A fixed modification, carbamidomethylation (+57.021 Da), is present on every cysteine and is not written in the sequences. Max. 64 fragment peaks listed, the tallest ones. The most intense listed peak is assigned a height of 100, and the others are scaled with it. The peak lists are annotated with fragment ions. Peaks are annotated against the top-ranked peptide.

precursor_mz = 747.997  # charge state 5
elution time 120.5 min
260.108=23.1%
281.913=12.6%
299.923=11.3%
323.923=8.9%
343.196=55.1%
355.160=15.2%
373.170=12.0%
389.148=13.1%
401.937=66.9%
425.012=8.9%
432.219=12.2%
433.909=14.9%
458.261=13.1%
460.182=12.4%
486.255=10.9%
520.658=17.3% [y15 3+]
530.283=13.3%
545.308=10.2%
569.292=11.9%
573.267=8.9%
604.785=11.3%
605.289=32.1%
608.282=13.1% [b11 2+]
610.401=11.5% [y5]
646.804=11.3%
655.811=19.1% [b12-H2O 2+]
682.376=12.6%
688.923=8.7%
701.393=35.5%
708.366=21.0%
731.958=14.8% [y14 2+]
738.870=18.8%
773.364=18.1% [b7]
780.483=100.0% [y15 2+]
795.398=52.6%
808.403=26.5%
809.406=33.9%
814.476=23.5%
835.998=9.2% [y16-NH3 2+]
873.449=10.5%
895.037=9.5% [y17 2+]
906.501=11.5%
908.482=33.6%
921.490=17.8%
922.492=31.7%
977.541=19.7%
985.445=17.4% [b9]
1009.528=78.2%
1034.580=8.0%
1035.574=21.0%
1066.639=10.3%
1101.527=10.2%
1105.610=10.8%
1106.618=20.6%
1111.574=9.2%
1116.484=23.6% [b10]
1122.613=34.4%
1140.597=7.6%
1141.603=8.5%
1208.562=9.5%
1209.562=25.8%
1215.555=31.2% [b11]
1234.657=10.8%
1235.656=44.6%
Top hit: KDGETELPDMVISGESTSATQPPGVTTLGKVPLKPR
Conf.: tentative
Likely interfering peptide: SANCLKAENIYYIGDLIQR [z=3] - y6 701.393, y7 814.476, y8 977.541, b10 1101.527, y9 1140.597

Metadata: Organism(s): Pseudomonas aeruginosa PAO1. Recorded for this sample: strain: PAO1; material: cell lysate; medium: iron-starvation medium. Protease used: trypsin. Which instrument? Q Exactive.